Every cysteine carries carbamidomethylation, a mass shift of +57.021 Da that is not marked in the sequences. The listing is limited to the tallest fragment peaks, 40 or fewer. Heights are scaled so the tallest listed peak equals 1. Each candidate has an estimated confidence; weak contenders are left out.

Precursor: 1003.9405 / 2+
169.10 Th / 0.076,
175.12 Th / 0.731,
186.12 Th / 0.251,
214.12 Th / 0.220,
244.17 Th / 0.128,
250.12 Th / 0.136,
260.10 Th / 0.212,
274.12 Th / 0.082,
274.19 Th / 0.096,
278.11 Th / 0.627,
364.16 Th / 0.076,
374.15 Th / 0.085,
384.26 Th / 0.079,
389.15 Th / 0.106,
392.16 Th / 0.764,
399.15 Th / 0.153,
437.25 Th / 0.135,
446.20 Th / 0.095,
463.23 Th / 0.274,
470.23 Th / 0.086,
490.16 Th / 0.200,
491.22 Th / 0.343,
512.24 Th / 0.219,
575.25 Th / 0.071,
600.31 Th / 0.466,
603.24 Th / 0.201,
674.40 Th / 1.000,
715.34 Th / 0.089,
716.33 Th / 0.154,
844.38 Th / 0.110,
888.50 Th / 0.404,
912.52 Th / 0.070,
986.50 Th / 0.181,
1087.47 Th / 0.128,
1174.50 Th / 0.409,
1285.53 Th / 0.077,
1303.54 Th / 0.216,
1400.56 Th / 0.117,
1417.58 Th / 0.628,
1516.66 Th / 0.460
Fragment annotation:
175.12  y1 +R
274.19  y2 +V
437.25  y3 +Y
600.31  y4 +Y
715.34  y5 +D
844.38  y6 +E
1087.47  y8 +NE
1174.50  y9 +S
1303.54  y10 +E
1417.58  y11 +N
1516.66  y12 +V
278.11  b2 +SW[+3.9949]
392.16  b3 +N
491.22  b4 +V
1285.53  y10-H2O
1400.56  y11-NH3
260.10  b2-H2O
374.15  b3-H2O
250.12  a2
364.16  a3
463.23  a4
186.12  NV-CO internal
214.12  NV internal
Suggested sequence: SW[+3.9949]NVVNESNEEDYYVR (0.90)
Mods: oxidation to kynurenine on W2 | Calculated monoisotopic mass: 2005.8654 Da | Backbone bonds with an ion: 13 of 15 | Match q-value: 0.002 | Species: Spodoptera frugiperda | Residues the ladder does not order: S1-W2, N9-E10

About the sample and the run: Species in the dataset: Spodoptera frugiperda and Trichoplusia ni. The peptides come from proteins digested with trypsin. Fragment peaks have been charge-reduced to 1+ wherever their charge could be determined.